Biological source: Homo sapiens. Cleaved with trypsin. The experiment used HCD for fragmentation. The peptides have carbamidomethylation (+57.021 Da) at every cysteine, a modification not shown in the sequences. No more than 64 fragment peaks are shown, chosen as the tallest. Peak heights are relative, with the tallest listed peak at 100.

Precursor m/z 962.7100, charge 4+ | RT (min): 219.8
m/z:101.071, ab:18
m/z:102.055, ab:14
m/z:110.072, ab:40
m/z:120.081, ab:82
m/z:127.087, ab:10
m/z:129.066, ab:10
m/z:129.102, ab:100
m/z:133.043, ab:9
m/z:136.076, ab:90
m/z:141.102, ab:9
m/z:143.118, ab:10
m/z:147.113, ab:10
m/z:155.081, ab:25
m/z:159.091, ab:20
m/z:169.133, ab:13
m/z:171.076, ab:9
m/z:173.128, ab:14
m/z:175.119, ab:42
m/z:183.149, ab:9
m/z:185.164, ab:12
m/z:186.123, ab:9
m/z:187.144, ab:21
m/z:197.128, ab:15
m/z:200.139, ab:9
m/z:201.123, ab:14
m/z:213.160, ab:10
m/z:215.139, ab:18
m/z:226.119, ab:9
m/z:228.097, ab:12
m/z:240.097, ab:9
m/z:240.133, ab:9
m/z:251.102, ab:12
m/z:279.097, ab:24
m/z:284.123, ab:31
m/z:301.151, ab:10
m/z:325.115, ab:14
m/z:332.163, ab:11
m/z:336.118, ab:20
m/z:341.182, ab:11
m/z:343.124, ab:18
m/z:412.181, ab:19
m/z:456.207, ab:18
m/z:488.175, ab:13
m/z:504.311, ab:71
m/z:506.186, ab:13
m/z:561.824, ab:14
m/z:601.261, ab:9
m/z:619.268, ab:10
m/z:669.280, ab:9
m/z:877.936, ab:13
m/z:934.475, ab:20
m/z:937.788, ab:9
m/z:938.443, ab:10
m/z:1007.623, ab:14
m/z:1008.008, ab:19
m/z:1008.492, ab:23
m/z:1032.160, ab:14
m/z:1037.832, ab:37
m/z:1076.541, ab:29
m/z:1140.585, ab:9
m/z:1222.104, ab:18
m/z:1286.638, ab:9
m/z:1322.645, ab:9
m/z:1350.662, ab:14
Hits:
1. YDGSTIVPGEQGAEYQHFIQQCTDDVRLFAFVR with an M+1 precursor (confidence 0.85)
Elemental formula: C171H252N46O54S
Bond coverage: 14 of 32
Protein match: Coactosin-like protein (COTL1, Q14019)
Location: 31-63
Species: Homo sapiens
Measured neutral mass: 3846.811 Da (M+1 peak)
Residues whose order the peaks leave open: Y1-D2, S4-V7, P8-Q11, G12-A13, Q20-D24, V26-V32
Peak assignments:
mz,ion
136.076,immonium Y
120.081,immonium F
504.311,y8++
175.119,y1+
110.072,immonium H
1037.832,y26+++
284.123,PGE internal
1076.541,y17++
155.081,PG internal
279.097,b2+
187.144,TI-CO internal
934.475,y15++
336.118,b3+
1008.008,y16++
412.181,PGEQ internal
101.071,immonium Q
215.139,TI internal
1222.104,y19++
197.128,VP internal
561.824,y9++
102.055,immonium E
1350.662,y22++
1007.623,y8+
169.133,VP-CO internal
877.936,y14++
506.186,b5-H2O+
185.164,IV-CO internal
251.102,a2+
127.087,PG-CO internal
213.160,IV internal
619.268,b6-H2O+
129.066,GA internal
1140.585,y18++
1286.638,y20++
133.043,immonium C(cam)